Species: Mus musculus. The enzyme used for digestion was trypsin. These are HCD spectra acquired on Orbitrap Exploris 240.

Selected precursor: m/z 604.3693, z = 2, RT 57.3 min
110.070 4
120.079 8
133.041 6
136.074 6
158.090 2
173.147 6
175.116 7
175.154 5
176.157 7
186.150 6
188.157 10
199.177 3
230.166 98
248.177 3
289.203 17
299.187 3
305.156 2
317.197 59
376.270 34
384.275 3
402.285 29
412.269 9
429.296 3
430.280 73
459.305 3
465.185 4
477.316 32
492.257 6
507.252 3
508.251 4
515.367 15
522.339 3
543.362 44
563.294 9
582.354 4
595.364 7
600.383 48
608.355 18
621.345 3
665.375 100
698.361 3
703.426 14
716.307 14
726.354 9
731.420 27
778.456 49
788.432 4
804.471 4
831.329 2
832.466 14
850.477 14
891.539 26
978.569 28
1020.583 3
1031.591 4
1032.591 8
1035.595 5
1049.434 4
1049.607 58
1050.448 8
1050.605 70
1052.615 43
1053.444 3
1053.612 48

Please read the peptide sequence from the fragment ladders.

Precursor: m/z 604.3693; charge: 2+; neutral mass: 1206.724 Da.

y series, read from the C-terminus, beginning at water plus a proton (19.018):
y1 376.270: +357.252 = K(+229.16)
y2 477.316: +101.046 = T
y3 608.355: +131.039 = M
y4 665.375: +57.020 = G
y5 778.456: +113.081 = L/I
y6 891.539: +113.083 = L/I
Between the last y ion and the whole peptide (MH+): 316.19 = S with the terminal +229.16

Series: b; read from: N-terminus; start: a proton (1.007):
b1 317.197: +316.190 = S with the terminal +229.16
b2 430.280: +113.083 = L/I
b3 543.362: +113.082 = L/I
b4 600.383: +57.021 = G
b5 731.420: +131.037 = M
b6 832.466: +101.046 = T
Whole peptide (MH+, less water) minus the last b ion: 357.25 = K(+229.16)

The matched peptide is [TMT6plex]-SLIGMTK[TMT6plex], calculated mass 1206.741 Da. These steps cannot tell L from I.

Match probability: 0.99
Peak assignments:
665.375 y4+
230.166 tag ion
430.280 b2+
317.197 b1+
778.456 y5+
600.383 b4+
543.362 b3+
376.270 y1+
477.316 y2+
402.285 a2+
731.420 b5+
891.539 y6+
608.355 y3+
289.203 a1+
515.367 a3+
832.466 b6+
703.426 a5+
412.269 b2-H2O+
595.364 precursor-H2O++
804.471 a6+
459.305 y2-H2O+